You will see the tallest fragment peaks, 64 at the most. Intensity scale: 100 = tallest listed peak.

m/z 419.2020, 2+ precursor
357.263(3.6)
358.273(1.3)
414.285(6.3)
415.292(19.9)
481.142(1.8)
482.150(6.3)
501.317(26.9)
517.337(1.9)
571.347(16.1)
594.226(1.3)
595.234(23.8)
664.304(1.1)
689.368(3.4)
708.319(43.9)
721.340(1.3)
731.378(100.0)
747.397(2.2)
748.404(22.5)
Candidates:
1. C(+57.02)C(+57.02)SGILK 99%
Modifications: carbamidomethylation on C1 and carbamidomethylation on C2
Elemental formula: C33H60N10O11S2
Monoisotopic mass: 836.3884 Da
Error: +1.2 ppm
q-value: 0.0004
Protein: Bromodomain-containing protein 4 (BRD4, O60885)
Position in protein: 356-362
Neutral mass: 836.389 Da
Assigned peaks: 357.263 is z3; 358.273 is z3+H; 414.285 is z4; 415.292 is z4+H; 481.142 is c4-H; 482.150 is c4; 501.317 is z5; 517.337 is y5; 594.226 is c5-H; 595.234 is c5; 708.319 is c6

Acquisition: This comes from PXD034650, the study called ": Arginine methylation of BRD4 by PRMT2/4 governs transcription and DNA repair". Sample from Homo sapiens. Sample conditions: strain: HEK293T; material: Myc-BRD4 immunoprecipitate gel band; genotype: overexpression of Myc-BRD4. Proteins were proteolysed with trypsin. Spectra were recorded on Orbitrap Fusion Lumos using ETD fragmentation.